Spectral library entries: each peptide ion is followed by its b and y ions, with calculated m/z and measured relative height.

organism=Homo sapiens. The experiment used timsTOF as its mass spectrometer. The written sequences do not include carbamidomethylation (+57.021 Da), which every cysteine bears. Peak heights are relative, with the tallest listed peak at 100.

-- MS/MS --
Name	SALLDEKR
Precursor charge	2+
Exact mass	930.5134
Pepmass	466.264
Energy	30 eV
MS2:
272.160(10) = b3+
303.214(19) = y2+
385.245(16) = b4+
432.257(10) = y3+
547.283(35) = y4+
660.367(100) = y5+
773.452(29) = y6+
844.489(6) = y7+

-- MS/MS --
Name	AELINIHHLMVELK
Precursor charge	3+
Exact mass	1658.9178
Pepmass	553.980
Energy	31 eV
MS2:
260.197(39) = y2+
314.171(42) = b3+
389.239(35) = y3+
435.249(92) = y7++
488.308(81) = y4+
503.779(60) = y8++
617.342(65) = y10++
619.348(100) = y5+
673.884(57) = y11++
700.871(68) = b12++
730.426(37) = y12++
732.432(26) = y6+
794.948(87) = y13++
869.491(57) = y7+
1006.550(66) = y8+
1119.634(18) = y9+
1233.677(8) = y10+

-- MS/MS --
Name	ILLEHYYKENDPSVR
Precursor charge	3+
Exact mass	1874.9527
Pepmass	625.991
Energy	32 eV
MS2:
361.219(46) = y3+
458.272(75) = y4+
554.275(92) = y9++
687.342(65) = y6+
704.336(62) = y11++
768.857(100) = y12++
816.385(39) = y7+
825.400(91) = y13++
932.488(64) = b7+
944.480(57) = y8+
1107.543(12) = y9+

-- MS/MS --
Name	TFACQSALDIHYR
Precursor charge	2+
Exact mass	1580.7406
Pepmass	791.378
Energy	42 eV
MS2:
249.123(13) = b2+
475.241(94) = y3+
480.191(39) = b4+
588.325(87) = y4+
703.352(60) = y5+
816.436(39) = y6+
887.473(53) = y7+
974.505(100) = y8+
994.430(51) = b9+
1102.564(34) = y9+

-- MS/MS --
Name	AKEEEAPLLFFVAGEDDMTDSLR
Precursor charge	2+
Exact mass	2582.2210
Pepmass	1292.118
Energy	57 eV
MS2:
375.235(36) = y3+
490.262(92) = y4+
591.310(100) = y5+
658.304(47) = b6+
837.377(12) = y7+
952.404(77) = y8+

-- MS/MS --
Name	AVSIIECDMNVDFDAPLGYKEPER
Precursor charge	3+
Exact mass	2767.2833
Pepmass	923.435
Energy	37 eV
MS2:
371.229(43) = b4+
401.214(32) = y3+
484.313(29) = b5+
544.790(88) = y9++
580.309(35) = y10++
613.356(27) = b6+
658.352(37) = y5+
711.357(41) = y12++
768.870(48) = y13++
773.386(42) = b7+
875.426(35) = y15++
940.946(63) = y16++
998.459(52) = y17++
1078.475(43) = y18++
1088.573(24) = y9+
1142.996(40) = y19++
1199.538(100) = y20++
1299.596(44) = y22++
1680.724(7) = b15+

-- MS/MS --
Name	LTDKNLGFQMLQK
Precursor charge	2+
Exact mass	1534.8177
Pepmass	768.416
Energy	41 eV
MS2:
519.296(74) = y4+
572.304(46) = b5+
647.354(31) = y5+
685.388(20) = b6+
742.409(100) = b7+
851.444(60) = y7+
889.478(36) = b8+
964.528(38) = y8+
1078.571(40) = y9+
1148.577(45) = b10+

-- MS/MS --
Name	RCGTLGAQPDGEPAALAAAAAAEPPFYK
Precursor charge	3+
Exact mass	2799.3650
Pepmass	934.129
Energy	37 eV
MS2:
651.350(81) = y5+
705.825(67) = b14++
741.344(38) = b15++
780.393(31) = y6+
797.886(37) = b16++
833.404(100) = b17++
844.409(32) = b8+
844.438(29) = y17++
851.430(5) = y7+
868.923(66) = b18++
904.441(85) = b19++
922.467(47) = y8+
939.960(48) = b20++
941.462(30) = b9+
975.479(62) = b21++
993.504(6) = y9+
1010.997(29) = b22++
1043.018(44) = y21++
1064.541(29) = y10+
1075.518(29) = b23++
1135.578(80) = y11+
1163.589(45) = y24++
1206.615(6) = y12+
1319.699(19) = y13+

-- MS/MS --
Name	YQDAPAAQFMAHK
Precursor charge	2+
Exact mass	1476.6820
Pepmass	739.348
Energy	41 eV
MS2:
284.172(28) = y2+
292.129(74) = b2+
355.209(28) = y3+
407.156(47) = b3+
478.193(60) = b4+
486.249(67) = y4+
633.318(42) = y5+
761.376(65) = y6+
832.413(44) = y7+
903.451(52) = y8+
1000.503(100) = y9+
1071.540(39) = y10+
1186.567(25) = y11+

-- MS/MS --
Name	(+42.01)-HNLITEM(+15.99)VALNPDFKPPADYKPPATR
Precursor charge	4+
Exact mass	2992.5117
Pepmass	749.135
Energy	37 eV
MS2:
271.158(53) = y5++
444.257(39) = y4+
541.309(100) = y5+
558.296(32) = y10++
606.822(69) = y11++
669.404(16) = y6+
744.404(50) = y13++
750.378(35) = b6+
832.468(42) = y7+
850.444(30) = y15++
891.448(11) = b15++
907.465(18) = y16++
947.495(9) = y8+
964.007(36) = y17++
999.526(36) = y18++
1024.020(22) = b18++
1081.533(49) = b19++
1115.584(41) = y10+
1212.637(5) = y11+

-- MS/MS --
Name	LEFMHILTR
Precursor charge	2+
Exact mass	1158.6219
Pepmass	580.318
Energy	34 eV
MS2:
243.134(32) = b2+
276.167(50) = y2+
389.251(91) = y3+
390.202(27) = b3+
502.335(39) = y4+
521.243(34) = b4+
639.394(100) = y5+
658.302(33) = b5+
770.434(90) = y6+
771.386(41) = b6+
884.470(29) = b7+
917.503(36) = y7+
1046.545(21) = y8+